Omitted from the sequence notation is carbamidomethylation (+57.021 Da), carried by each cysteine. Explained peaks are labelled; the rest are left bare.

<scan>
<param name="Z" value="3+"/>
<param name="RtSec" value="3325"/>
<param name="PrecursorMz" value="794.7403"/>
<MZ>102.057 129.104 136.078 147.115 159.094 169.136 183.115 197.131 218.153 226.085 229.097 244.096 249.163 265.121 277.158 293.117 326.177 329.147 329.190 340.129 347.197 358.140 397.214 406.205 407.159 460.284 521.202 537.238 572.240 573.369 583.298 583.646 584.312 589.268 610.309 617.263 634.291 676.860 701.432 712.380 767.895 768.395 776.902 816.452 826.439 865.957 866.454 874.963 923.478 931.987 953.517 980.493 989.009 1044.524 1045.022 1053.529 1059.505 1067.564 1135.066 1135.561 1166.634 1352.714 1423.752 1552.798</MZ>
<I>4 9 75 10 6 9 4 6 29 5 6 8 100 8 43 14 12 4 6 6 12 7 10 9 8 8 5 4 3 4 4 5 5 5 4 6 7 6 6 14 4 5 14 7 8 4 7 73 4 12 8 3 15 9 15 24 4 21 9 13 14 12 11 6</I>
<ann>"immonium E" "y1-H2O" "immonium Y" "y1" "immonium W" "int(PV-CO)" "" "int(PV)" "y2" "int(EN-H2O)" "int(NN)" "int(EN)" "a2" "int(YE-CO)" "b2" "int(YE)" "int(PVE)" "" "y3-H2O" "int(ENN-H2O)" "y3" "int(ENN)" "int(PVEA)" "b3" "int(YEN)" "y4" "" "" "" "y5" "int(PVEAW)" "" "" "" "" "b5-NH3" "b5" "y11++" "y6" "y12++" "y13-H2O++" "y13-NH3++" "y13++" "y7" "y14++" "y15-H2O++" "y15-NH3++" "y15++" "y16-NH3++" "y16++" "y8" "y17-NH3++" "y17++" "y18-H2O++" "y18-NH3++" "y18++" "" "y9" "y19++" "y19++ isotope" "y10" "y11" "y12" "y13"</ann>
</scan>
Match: IYENNPVEAWVNHDQLLEAK (confidence 99%)
Modifications: none
Elemental formula: C107H160N28O34
Mass error: +14.2 ppm
Explained intensity: 95%
Bonds covered: 19 of 19
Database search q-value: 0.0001
Precursor neutral mass: 2381.199 Da
Order taken from the database: none

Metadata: Recorded for this sample: material: bacterial cells; medium: meat simulation medium; time: exponential growth phase. Peptides were generated by digestion with trypsin. Acquisition: HCD on Q Exactive HF-X.